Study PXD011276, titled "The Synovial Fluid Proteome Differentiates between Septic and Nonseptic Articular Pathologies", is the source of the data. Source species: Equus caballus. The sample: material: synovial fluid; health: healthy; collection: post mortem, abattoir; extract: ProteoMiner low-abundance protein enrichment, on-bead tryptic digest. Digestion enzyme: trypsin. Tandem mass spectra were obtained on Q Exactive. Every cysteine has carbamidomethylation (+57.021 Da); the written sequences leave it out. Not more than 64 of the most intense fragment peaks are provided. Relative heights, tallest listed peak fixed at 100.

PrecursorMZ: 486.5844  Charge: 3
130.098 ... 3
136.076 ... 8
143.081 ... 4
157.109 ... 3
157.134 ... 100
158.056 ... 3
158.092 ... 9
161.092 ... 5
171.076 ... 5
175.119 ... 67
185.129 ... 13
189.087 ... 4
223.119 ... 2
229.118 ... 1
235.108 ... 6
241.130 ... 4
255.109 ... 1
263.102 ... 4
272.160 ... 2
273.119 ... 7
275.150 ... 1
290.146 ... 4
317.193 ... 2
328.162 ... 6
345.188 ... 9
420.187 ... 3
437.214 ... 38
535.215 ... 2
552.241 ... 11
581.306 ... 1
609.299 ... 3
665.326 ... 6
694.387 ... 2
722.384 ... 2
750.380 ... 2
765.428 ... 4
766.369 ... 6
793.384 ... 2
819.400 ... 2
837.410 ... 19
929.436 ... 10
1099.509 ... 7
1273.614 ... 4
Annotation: y1+ = 175.119; y2+ = 290.146; y3+ = 437.214; y4+ = 552.241; y5+ = 665.326; y6+ = 766.369; y7+ = 929.436; y10+ = 1273.614; b2+ = 185.129; b3+ = 272.160; y1-H2O+ = 157.109; y1-NH3+ = 158.092; y2-NH3+ = 273.119; y3-NH3+ = 420.187; y4-NH3+ = 535.215; a2+ = 157.134; int(ST-CO) = 161.092; int(ST-H2O) = 171.076; int(ST) = 189.087; int(LD) = 229.118; int(DF-CO) = 235.108; int(DF) = 263.102; int(STR) = 345.188; Y immonium = 136.076
Suggested sequence: AISTRYTLDFDR
Confidence: near certain, 99%
Modifications: none
Chemical formula: C64H100N18O21
Calculated monoisotopic mass: 1456.7310 Da
Intensity explained: 82%
Cleavages seen: 9 of 11
Protein match: Aggrecan core protein (ACAN, F7C3C6)